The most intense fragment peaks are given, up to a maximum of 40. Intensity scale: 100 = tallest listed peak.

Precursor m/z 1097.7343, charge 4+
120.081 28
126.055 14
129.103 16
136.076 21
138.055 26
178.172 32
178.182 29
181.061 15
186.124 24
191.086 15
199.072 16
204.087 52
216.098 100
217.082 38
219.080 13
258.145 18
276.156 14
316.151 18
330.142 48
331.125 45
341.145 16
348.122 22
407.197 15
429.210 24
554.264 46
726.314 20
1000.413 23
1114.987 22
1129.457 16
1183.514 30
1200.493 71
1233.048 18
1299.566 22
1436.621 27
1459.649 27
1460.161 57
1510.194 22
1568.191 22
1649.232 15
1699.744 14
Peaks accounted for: nothing assigned
Possible identities: no confident match
Measured neutral mass: 4386.908 Da

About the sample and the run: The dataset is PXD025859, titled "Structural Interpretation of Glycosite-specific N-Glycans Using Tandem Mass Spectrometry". Experimental condition: organism: Mus musculus; material: brain; treatment: sialidase. Enzyme used for proteolysis: trypsin. Instrument and fragmentation method: Orbitrap Fusion Lumos, HCD.